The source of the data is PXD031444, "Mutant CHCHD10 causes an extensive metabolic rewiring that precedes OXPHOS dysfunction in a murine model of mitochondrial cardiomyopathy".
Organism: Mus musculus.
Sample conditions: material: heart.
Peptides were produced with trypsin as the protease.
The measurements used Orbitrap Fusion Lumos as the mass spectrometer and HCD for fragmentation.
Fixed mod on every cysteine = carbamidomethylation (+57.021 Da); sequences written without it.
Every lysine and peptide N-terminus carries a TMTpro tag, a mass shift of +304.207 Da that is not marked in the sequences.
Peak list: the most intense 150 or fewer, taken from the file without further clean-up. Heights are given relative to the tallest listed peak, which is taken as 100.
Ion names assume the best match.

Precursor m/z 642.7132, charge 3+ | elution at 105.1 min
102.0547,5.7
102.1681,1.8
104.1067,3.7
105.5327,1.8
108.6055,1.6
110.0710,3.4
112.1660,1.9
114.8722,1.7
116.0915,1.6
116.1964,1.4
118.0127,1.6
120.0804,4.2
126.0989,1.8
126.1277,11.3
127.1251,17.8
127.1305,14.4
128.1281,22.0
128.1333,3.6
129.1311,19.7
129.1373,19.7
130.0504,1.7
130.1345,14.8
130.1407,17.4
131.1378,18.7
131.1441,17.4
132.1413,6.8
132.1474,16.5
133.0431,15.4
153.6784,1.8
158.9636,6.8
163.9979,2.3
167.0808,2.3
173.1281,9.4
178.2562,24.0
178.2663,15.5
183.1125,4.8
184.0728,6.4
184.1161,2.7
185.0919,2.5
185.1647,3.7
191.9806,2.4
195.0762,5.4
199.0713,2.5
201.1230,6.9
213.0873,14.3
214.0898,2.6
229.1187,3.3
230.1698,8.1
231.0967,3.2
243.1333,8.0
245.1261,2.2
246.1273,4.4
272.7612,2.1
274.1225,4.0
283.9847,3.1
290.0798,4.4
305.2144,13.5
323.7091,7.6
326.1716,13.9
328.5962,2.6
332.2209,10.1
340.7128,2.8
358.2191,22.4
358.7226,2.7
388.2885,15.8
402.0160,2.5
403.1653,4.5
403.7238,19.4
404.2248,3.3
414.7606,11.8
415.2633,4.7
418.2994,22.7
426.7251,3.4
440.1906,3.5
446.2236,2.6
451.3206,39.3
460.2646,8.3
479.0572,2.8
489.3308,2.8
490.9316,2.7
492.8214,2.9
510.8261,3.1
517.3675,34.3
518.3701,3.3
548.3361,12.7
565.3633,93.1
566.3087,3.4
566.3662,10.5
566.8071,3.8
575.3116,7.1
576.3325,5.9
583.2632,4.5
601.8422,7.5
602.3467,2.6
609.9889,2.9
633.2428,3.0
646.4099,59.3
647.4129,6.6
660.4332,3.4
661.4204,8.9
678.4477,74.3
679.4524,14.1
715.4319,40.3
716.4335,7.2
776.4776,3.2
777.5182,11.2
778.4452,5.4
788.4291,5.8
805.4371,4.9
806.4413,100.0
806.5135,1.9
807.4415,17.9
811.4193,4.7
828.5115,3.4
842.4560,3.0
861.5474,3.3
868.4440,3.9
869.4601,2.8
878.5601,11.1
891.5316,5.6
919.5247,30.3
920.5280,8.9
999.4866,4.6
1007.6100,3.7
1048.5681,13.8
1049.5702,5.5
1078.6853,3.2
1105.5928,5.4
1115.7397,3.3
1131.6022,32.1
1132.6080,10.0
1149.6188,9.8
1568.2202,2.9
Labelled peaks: 102.05 = imm E; 126.13 = reporter ion; 127.13 = reporter ion; 127.13 = reporter ion; 128.13 = reporter ion; 128.13 = reporter ion; 129.13 = reporter ion; 129.14 = reporter ion; 130.13 = reporter ion; 130.14 = reporter ion; 131.14 = reporter ion; 131.14 = reporter ion; 132.14 = reporter ion; 132.15 = reporter ion; 133.04 = imm C(cam); 173.13 = TV-CO internal; 183.11 = TV-H2O internal; 201.12 = TV internal; 213.09 = ET-H2O internal; 214.09 = ET-H2O internal isotope; 229.12 = VE internal; 231.10 = ET internal; 243.13 = LE internal; 246.13 = CL-CO internal; 274.12 = CL internal; 290.08 = EC internal; 305.21 = whole tag; 403.17 = ECL internal; 418.30 = b1; 451.32 = y1; 517.37 = b2; 518.37 = b2 isotope; 548.34 = y2-NH3; 565.36 = y2; 566.37 = y2 isotope; 646.41 = b3; 647.41 = b3 isotope; 660.43 = y3-H2O; 661.42 = y3-NH3; 678.45 = y3; 679.45 = y3 isotope; 777.52 = y4; 778.45 = a4; 788.43 = b4-H2O; 806.44 = b4; 807.44 = b4 isotope; 878.56 = y5; 891.53 = a5; 919.52 = b5; 920.53 = b5 isotope; 1007.61 = y6; 1048.57 = b6; 1049.57 = b6 isotope; 1131.60 = b7-H2O; 1132.61 = b7-H2O isotope; 1149.62 = b7
Assignment: LVECLETVLNK
Confidence in the match: 99%
Other candidates: none
Mods: only the fixed ones
Chemical formula: C73[13C]14H150N16[15N]4O25S
Theoretical neutral mass: 1925.1153 Da
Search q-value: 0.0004
Taxon: Mus musculus
Precursor neutral mass: 1925.118 Da
Stretches of unproven order: none